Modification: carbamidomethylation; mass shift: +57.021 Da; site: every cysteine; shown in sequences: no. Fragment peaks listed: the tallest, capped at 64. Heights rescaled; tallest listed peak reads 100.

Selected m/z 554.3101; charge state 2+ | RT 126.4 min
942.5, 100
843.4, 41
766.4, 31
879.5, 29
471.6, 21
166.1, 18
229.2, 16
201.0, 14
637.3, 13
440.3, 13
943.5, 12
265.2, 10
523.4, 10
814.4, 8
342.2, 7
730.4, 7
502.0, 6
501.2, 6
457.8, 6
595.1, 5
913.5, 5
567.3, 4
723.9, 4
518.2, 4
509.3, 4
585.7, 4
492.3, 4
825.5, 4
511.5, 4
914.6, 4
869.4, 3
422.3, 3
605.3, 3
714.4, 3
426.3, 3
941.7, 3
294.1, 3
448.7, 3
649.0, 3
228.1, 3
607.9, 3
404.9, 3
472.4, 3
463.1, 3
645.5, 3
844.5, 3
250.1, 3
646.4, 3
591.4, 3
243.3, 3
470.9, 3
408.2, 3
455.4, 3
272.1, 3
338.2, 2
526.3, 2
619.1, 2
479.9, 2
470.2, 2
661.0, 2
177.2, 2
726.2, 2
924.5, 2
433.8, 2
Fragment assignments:
166.1 y1
265.2 y2
509.3 y4
637.3 y5
766.4 y6
879.5 y7
440.3 y7++
229.2 b2
342.2 b3
730.4 b6
843.4 b7
942.5 b8
825.5 b7-H2O
924.5 b8-H2O
201.0 a2
844.5 b7 iso1
943.5 b8 iso1
Rank 1: DLLEKMLVF
Conf.: confident, 99%
Modified residues: none | Elemental formula: C52H86N10O14S | Theoretical neutral mass: 1106.6046 Da | Mass error: +1.0 ppm | Matched intensity: 64% | Cleavages seen: 7 of 8 | Protein match: Mitogen-activated protein kinase sty1 (sty1, Q09892) | Protein's organism: Schizosaccharomyces pombe

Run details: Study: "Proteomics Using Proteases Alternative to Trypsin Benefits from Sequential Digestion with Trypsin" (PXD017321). The sample derives from Schizosaccharomyces pombe OY26. Recorded for this sample: strain: oy26; material: whole cell lysate; extract: in-gel digest with AspN. Digested with Asp-N. Mass spectrometer: LTQ Orbitrap Elite. Fragmentation method: CID. Fragments were measured at unit resolution, so match them within 0.5 m/z.